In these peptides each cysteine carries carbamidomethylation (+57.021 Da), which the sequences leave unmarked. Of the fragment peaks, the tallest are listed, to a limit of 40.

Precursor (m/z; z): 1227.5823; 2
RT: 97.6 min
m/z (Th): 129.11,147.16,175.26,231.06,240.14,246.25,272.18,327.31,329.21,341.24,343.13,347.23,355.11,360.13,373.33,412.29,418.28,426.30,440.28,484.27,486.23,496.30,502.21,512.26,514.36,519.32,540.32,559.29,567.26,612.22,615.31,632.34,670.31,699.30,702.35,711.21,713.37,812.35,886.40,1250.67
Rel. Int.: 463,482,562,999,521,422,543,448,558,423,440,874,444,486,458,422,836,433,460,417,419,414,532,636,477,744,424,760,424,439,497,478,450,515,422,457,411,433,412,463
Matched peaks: 231.06 b2; 347.23 y3; 418.28 y4; 519.32 y5; 147.16 y1; 632.34 y6; 129.11 y1-18; 1250.67 y12; 540.32 b5-18; 341.24 b3-18; 246.25 y2
Sequences that fit:
1. TEQQASSLEETAASMEELTATVK	90%
Monoisotopic mass: 2453.1479 Da
Explained intensity: 32%
Stretches of unproven order: T1-E2, Q3-T11, A12-E17

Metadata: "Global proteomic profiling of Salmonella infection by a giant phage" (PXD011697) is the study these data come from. The sample: organism: Salmonella enterica serovar Typhimurium; material: cells; medium: M9CA medium with glucose. The proteins had been digested by trypsin. Mass spectrometer used: Orbitrap Fusion Lumos. MS2 resolution: low (0.5 m/z tolerance).